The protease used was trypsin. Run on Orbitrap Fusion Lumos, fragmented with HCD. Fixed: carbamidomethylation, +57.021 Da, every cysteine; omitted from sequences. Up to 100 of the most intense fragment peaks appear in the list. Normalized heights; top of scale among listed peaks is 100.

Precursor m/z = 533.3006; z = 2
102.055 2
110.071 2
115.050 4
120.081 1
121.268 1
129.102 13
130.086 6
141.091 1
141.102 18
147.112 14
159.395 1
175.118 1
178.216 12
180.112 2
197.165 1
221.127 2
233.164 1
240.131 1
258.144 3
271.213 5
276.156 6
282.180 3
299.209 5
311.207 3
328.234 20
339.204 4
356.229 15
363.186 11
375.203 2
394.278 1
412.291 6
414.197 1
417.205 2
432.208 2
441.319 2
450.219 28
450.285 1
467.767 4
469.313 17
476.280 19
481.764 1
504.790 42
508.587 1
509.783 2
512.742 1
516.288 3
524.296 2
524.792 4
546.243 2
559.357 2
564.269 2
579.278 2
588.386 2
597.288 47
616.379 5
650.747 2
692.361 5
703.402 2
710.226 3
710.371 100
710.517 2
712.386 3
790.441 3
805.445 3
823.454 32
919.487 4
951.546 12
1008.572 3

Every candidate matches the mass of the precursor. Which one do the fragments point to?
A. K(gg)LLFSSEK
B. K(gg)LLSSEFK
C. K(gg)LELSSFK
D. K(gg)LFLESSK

Choice A, K(gg)LLFSSEK.

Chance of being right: 0.99
Peak assignments: y1 (147.112); y2 (276.156); y3 (363.186); y4 (450.219); y5 (597.288); y6 (710.371); y7 (823.454); b2 (356.229); b3 (469.313); b4 (616.379); b6 (790.441); b7 (919.487); y1-H2O (129.102); y1-NH3 (130.086); y2-H2O (258.144); y4-H2O (432.208); y5-H2O (579.278); y6-H2O (692.361); y7-H2O (805.445); b2-NH3 (339.204); a2 (328.234); a3 (441.319); a4 (588.386); parent-H2O^2 (524.296); parent-NH3^2 (524.792); Imm-E (102.055); Imm-F (120.081)